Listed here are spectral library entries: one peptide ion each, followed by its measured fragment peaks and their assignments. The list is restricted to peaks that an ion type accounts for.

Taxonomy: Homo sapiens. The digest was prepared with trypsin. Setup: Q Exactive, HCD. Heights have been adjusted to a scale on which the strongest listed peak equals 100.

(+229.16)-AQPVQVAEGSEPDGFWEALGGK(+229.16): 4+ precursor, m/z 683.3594
120.081 6 immonium F
159.092 19 immonium W
171.113 3 internal VA
173.092 2 internal AE-CO
201.087 8 internal AE
213.087 9 internal PD
230.170 18 cleaved tag
258.109 2 internal AEG
270.108 14 internal PDG
273.212 2 a1
301.207 9 b1
316.129 5 internal WE
325.187 5 internal QPV
376.276 10 y1
387.166 3 internal WEA
401.271 4 a2
417.177 8 internal PDGF
429.266 68 b2
433.297 26 y2
490.319 100 y3
526.319 4 b3
597.393 9 a4
603.258 3 internal PDGFW
603.403 28 y4
625.387 36 b4
674.440 18 y5
725.449 6 a5
732.299 6 internal PDGFWE
753.446 59 b5
803.483 11 y6
824.519 2 a6
852.514 17 b6
923.551 9 b7
989.561 8 y7
1052.593 4 b8
1307.683 3 b11-H2O
1325.689 5 b11
Match probability: 0.99